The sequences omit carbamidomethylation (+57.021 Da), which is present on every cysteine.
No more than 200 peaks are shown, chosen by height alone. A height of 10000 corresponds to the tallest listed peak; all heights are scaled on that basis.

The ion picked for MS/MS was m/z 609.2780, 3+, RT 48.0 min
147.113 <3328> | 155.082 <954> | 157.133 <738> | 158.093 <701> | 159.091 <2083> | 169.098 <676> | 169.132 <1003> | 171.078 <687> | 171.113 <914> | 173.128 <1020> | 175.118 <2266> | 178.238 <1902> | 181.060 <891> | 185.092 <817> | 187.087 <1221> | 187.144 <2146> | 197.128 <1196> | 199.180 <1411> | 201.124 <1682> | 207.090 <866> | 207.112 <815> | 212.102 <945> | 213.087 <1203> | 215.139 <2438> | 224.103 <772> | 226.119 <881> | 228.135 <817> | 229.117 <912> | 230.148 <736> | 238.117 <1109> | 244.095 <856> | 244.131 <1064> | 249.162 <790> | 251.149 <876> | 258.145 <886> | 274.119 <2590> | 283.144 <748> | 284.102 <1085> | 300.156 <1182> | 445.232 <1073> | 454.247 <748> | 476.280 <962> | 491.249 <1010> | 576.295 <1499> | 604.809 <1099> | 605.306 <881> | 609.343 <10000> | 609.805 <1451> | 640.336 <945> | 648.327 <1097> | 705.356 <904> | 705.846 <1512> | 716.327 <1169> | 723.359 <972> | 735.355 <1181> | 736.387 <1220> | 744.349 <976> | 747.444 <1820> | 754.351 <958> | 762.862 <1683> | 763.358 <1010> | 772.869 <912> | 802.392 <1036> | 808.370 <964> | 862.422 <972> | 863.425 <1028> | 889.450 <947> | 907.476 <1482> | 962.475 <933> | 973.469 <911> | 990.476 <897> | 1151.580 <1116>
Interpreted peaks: [(147.113, "y1 +K"), (476.280, "y4 +SNK"), (747.444, "y7 +GTI"), (907.476, "y8 +C"), (454.247, "y8^2+"), (1151.580, "y10 +PF"), (576.295, "y10^2+"), (604.809, "y11^2+ +G"), (648.327, "y12^2+ +S"), (705.356, "y13^2+ +N"), (762.862, "y14^2+ +D"), (889.450, "y8-H2O"), (445.232, "y8-H2O^2+"), (754.351, "y14-NH3^2+"), (284.102, "b2-H2O"), (274.119, "a2"), (159.091, "imm(W)"), (605.306, "y11^2+ isotope"), (763.358, "y14^2+ isotope")]
Best hit: DWDNSGPFCGTISNKK [near certain, 99%]
Chemical formula: C78H116N22O27S
Precursor error: +1.1 ppm
Intensity explained: 28%
Bond coverage: 9 of 15
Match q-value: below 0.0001
Source protein: Protein PALS2 (Pals2, Q9JLB0)
Location: 303-318
Species: Mus musculus
Residues whose order the peaks leave open: D1-W2, P7-F8, G10-I12, S13-K15

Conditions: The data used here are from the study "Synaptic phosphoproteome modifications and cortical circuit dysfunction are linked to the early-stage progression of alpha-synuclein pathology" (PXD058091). The sample derives from Mus musculus. The protease used was trypsin. The instrument in this experiment was Orbitrap Fusion Lumos; ions were fragmented by HCD.